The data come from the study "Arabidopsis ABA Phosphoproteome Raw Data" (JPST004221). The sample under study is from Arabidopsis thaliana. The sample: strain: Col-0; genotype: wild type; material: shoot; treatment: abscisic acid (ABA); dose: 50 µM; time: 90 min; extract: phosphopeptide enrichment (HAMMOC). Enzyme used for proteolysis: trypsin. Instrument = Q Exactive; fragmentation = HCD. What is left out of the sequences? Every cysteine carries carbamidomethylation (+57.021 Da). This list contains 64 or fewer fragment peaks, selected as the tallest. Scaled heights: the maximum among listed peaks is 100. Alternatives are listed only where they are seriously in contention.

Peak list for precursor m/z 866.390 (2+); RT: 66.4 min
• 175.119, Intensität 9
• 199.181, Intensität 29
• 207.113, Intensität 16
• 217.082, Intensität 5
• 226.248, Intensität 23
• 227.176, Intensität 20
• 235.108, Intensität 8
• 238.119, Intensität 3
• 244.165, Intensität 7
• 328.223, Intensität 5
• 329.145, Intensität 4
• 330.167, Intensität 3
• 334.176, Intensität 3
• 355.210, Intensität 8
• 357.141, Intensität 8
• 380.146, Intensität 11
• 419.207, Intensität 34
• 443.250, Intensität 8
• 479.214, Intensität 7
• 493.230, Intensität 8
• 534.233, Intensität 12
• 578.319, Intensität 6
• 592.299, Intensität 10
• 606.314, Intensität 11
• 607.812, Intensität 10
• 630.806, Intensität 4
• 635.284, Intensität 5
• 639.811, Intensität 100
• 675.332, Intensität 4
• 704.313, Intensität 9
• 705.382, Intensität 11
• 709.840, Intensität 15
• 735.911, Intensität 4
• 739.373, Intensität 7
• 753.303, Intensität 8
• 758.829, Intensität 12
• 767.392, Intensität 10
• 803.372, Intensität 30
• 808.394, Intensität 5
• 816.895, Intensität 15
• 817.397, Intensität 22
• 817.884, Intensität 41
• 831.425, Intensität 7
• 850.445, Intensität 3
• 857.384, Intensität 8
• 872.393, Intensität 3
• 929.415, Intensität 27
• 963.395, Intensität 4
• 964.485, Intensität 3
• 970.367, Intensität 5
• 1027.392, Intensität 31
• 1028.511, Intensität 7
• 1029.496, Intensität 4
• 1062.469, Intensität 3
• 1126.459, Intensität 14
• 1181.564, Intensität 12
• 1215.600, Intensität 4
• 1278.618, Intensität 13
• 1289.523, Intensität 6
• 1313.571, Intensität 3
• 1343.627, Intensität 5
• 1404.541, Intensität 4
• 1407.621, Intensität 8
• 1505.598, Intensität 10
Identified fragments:
* 175.119 = y1
* 419.207 = y3
* 534.233 = y4
* 635.284 = y5
* 803.372 = y7
* 970.367 = y8
* 1027.392 = y9
* 1126.459 = y10
* 1289.523 = y11
* 1404.541 = y12
* 1505.598 = y13
* 753.303 = y13(2+)
* 227.176 = b2
* 328.223 = b3
* 443.250 = b4
* 606.314 = b5
* 705.382 = b6
* 1313.571 = b12
* 355.210 = y3-CH4SO
* 739.373 = y7-CH4SO
* 872.393 = y8-H3PO4
* 963.395 = y9-CH4SO
* 1062.469 = y10-CH4SO
* 1407.621 = y13-H3PO4
* 704.313 = y13-H3PO4(2+)
* 831.425 = b8-H3PO4
* 1215.600 = b12-H3PO4
* 199.181 = a2
* 578.319 = a5
* 817.397 = p-H3PO4(2+)
* 857.384 = p-H2O(2+)
* 217.082 = int TD
* 330.167 = int ITD
* 380.146 = int TDY
* 479.214 = int TDYV
* 493.230 = int ITDY
Hits:
1. IITDYVGS(ph)PATDPM(ox)R [99%]
Mods: phosphorylation on S8 and oxidation on M14
Elemental formula: C71H115N18O28PS
Monoisotopic mass: 1730.7587 Da
Explained intensity: 50%
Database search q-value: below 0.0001
Observed mass: 1730.765 Da